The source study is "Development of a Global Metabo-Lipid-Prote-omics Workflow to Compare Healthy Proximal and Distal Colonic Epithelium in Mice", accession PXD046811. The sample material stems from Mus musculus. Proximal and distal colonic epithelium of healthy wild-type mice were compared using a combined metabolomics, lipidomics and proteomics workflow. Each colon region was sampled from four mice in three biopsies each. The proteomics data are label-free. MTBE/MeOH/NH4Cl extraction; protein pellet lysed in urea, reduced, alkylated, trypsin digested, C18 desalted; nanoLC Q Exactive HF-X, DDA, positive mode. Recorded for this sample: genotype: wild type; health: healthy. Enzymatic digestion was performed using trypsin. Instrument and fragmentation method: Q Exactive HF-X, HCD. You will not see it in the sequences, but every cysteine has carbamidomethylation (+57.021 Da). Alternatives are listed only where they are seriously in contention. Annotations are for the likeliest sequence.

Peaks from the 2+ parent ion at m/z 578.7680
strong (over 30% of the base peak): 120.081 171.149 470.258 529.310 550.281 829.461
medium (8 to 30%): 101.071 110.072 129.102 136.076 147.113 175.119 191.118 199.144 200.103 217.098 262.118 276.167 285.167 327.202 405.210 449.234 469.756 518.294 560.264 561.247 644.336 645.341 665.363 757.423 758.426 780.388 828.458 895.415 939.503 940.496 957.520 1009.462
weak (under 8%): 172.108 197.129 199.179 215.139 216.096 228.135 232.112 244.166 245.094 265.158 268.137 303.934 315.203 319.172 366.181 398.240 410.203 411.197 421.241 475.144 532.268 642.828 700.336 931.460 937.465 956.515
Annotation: 120.081: Imm-F; 175.119: y_1; 245.094: b_2-NH3; 262.118: b_2; 276.167: y_2; 405.210: y_3; 475.144: b_4-NH3; 518.294: y_4; 665.363: y_5; 780.388: y_6; 895.415: y_7; 1009.462: y_8
Likeliest peptide: FNDDFIETR [firm]
Mods: none | Chemical formula: C51H73N13O18 | Calculated mass: 1155.5197 Da | Error: +1.6 ppm | Matched intensity: 23% | Cleavages seen: 8 of 8 | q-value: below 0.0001 | Protein's organism: Mus musculus | Order not fixed by the main ion series: none
Probable second peptide in the scan: VVQALDPLGSR, 2+, precursor 577.83. Ions: 199.144: b_2; 319.172: y_3; 327.202: b_3; 398.240: b_4; 529.310: y_5; 644.336: y_6; 757.423: y_7; 828.458: y_8; 956.515: y_9